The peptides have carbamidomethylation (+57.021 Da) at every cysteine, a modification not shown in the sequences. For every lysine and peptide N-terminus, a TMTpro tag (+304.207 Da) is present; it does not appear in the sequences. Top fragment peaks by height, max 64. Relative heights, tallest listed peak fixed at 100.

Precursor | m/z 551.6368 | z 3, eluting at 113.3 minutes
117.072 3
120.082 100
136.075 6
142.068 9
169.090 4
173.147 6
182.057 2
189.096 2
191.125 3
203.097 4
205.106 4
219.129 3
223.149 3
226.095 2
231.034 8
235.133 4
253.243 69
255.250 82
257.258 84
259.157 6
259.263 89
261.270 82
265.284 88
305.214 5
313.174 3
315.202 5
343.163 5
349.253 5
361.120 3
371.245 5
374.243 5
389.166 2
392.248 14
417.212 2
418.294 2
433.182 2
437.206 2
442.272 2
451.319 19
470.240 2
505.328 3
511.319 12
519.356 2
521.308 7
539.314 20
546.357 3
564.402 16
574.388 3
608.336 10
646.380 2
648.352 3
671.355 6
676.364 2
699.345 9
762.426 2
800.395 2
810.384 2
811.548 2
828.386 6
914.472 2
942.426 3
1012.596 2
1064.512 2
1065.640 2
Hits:
- SFCENFLK, 0.99
Mods: only the fixed ones | Calculated mass: 1651.8889 Da | Error: -0.2 ppm | Matched intensity: 25% | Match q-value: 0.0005 | Neutral mass: 1651.889 Da | Residues whose order the peaks leave open: none
Explained peaks:
ion	m/z
y(1)	451.32
y(2)	564.40
b(1)	392.25
b(2)	539.31
b(3)	699.35
b(4)	828.39
b(5)	942.43
b(2)-18	521.31
a(2)	511.32
a(3)	671.36
a(4)	800.40
imm. F	120.08
intact tag	305.21

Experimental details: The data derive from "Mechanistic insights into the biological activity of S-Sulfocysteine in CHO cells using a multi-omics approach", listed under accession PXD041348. Taxon: Cricetulus griseus. Sample conditions: run type: fraction series; strain: CHO-K1 GS; material: cells; extract: tryptic peptides, high pH reversed-phase fraction; fraction: fraction 3. Protein digestion was performed with trypsin. Analysis was carried out on timsTOF Pro.